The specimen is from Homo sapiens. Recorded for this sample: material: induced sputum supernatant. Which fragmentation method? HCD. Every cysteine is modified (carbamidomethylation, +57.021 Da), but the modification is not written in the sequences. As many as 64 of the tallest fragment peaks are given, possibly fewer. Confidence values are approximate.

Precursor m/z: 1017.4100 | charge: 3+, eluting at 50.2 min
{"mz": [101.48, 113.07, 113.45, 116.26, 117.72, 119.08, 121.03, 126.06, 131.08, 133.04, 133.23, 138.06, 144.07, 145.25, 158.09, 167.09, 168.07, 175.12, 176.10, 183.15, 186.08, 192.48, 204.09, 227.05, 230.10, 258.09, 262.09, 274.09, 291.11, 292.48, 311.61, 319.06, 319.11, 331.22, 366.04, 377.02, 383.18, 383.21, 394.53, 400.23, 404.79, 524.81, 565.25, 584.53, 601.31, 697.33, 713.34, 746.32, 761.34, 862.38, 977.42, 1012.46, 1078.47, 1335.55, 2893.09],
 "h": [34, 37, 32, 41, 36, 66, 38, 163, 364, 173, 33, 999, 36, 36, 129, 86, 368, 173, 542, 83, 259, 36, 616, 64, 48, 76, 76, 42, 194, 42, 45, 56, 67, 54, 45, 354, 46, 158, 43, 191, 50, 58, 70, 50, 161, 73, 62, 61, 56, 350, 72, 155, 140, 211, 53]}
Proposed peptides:
  RTCPLNM[Oxidation]QHQECGSPCTDTCSNPQR, probability 0.90
Formula: C116H188N42O45S5 | Monoisotopic mass: 3049.2317 Da | Error: -7.7 ppm | Share of listed intensity explained: 19% | Backbone bonds with an ion: 7 of 24
Fragment assignments:
133.04  immonium C(cam)
158.09  y1-NH3
175.12  y1
383.21  y3-NH3
400.23  y3
601.31  y5
761.34  y6
977.42  y8
1078.47  y9
1335.55  y11